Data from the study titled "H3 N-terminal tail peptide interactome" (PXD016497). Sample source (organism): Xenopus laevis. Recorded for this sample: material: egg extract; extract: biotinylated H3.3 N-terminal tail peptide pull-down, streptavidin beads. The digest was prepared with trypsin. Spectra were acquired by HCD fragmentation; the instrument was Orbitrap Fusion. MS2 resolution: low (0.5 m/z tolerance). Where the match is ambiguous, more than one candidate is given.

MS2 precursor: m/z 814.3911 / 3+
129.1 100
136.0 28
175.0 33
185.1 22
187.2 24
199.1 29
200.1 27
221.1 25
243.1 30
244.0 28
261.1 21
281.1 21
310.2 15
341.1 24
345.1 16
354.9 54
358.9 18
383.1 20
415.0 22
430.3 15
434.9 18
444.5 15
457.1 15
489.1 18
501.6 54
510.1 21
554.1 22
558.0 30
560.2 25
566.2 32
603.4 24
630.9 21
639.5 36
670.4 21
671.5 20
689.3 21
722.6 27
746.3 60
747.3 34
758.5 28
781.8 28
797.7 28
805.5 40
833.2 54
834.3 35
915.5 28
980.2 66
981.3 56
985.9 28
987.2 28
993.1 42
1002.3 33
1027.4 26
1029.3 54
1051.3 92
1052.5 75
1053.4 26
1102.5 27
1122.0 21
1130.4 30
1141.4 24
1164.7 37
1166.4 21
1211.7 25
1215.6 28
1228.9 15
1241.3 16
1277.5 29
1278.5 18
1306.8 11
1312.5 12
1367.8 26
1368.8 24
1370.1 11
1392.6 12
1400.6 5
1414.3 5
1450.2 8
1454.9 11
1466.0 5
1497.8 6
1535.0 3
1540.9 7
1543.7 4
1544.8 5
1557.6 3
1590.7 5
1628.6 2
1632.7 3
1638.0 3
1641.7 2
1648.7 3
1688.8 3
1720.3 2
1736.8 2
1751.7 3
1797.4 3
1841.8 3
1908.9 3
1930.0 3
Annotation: {"y1": 175.0, "y5": 560.2, "y6": 689.3, "y6^2+": 345.1, "y7": 746.3, "y8": 833.2, "y9": 980.2, "y10": 1051.3, "y11": 1164.7, "b6^2+": 358.9, "b8^2+": 444.5, "b9": 1002.3, "b9^2+": 501.6, "b10": 1130.4, "b11": 1277.5, "b11^2+": 639.5, "b14-H2O": 1590.7, "y7 isotope": 747.3, "y8 isotope": 834.3, "y10 isotope": 1052.5, "b11 isotope": 1278.5}
Best hit: KVEEDDTANQFIAFSGEGQSLR (confidence 0.99)
Modified residues: none | Theoretical neutral mass: 2440.1506 Da | Share of listed intensity explained: 34% | Backbone bonds with an ion: 12 of 21 | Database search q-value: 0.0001 | Source protein: Ubiquitin recognition factor in ER-associated degradation protein 1 (ufd1.L, Q6INJ6) | Organism: Xenopus laevis | Observed mass: 2440.151 Da